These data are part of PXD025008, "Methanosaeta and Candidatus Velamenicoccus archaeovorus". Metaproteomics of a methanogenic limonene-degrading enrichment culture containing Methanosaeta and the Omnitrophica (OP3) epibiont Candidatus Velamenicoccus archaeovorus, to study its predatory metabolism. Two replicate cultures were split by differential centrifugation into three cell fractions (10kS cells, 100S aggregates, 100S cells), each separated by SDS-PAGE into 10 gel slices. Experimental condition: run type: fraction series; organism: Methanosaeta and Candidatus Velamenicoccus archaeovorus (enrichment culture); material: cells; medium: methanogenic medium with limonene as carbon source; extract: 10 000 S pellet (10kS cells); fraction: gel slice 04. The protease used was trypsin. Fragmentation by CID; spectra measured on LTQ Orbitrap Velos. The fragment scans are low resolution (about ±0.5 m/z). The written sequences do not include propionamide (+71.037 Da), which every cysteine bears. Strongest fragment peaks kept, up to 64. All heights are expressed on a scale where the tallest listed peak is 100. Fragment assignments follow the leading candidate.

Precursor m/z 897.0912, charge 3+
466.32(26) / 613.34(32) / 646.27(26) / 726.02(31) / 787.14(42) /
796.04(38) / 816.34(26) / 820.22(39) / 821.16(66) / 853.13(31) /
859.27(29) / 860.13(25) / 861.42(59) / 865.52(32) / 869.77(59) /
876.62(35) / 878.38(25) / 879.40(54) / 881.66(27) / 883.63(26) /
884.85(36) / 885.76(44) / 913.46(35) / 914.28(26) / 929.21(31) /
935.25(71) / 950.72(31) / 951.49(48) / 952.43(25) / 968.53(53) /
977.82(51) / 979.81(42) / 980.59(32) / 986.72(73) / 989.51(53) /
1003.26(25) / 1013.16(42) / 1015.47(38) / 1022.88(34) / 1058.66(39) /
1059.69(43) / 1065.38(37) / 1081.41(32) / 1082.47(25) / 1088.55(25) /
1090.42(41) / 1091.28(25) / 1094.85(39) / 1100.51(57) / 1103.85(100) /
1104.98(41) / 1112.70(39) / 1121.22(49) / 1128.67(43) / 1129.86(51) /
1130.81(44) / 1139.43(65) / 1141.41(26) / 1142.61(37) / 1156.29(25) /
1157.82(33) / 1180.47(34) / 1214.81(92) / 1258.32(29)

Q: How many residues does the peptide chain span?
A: Its length is 24 residues.

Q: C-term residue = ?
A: The residue is arginine (R).

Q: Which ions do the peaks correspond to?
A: [(466.32, "y4"), (613.34, "y5 +F"), (861.42, "y7 +M(ox)T"), (989.51, "y8 +Q"), (1090.42, "y9 +T"), (796.04, "y14 2+"), (869.77, "y15 2+ +F"), (986.72, "y17 2+ +FS"), (1139.43, "y20 2+ +ASF"), (865.52, "b8"), (1112.70, "b20 2+"), (1141.41, "b21 2+ +G"), (1214.81, "b22 2+ +F"), (1258.32, "b23 2+ +S"), (1091.28, "y9 13C")]

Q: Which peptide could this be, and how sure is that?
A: IAEVASFFSFGTNDLTQM(ox)TFGFSR - 0.99